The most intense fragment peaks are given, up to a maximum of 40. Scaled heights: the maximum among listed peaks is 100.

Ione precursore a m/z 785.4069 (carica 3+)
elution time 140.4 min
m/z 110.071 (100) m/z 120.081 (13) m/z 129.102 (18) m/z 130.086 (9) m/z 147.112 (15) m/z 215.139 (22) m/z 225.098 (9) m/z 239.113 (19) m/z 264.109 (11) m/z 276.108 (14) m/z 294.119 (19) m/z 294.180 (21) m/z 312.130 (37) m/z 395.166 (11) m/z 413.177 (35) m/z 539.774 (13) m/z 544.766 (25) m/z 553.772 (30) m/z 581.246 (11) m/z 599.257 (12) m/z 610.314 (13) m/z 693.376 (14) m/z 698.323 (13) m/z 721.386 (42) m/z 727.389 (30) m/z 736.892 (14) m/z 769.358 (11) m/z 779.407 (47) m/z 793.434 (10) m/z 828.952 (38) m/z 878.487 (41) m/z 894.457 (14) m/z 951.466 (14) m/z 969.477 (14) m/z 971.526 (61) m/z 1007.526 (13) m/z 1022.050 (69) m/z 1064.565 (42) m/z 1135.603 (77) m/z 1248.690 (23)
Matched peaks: 147.112 is y1, 294.180 is y2, 894.457 is y7, 1064.565 is y9, 1135.603 is y10, 1248.690 is y11, 693.376 is y12 2+, 736.892 is y13 2+, 793.434 is y14 2+, 828.952 is y15 2+, 878.487 is y16 2+, 971.526 is y17 2+, 1022.050 is y18 2+, 727.389 is y19 3+, 312.130 is b3, 413.177 is b4, 599.257 is b5, 698.323 is b6, 769.358 is b7, 969.477 is b9, 553.772 is b10 2+, 610.314 is b11 2+, 129.102 is y1-H2O, 130.086 is y1-NH3, 294.119 is b3-H2O, 395.166 is b4-H2O, 581.246 is b5-H2O, 951.466 is b9-H2O, 544.766 is b10-H2O 2+, 779.407 is precursor-H2O 3+, 225.098 is internal SH, 239.113 is internal HT, 110.071 is immonium H, 120.081 is immonium F
Call: SSHTWVALSHIAGLC[+57.0215]NRAVFK (secure)
PTMs: carbamidomethylation on C15 | Molecular formula: C105H164N32O28S | Calculated mass: 2353.2114 Da | Mass error: -5.3 ppm | Share of listed intensity explained: 89% | Bonds covered: 14 of 20 | From protein: Sodium/potassium-transporting ATPase subunit alpha-3 (ATP1A3, P13637) | Location: 404-424 | Protein's organism: Homo sapiens | Order not fixed by the main ion series: G13-L14, C15-V19

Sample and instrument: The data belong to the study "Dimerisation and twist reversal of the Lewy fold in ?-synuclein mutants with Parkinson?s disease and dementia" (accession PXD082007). The sample was taken from Homo sapiens. The sample: material: brain; extract: sarkosyl-insoluble fraction; method: label-free LC-MS/MS, Q Exactive Plus. The digesting enzyme was trypsin. The data were collected using HCD fragmentation.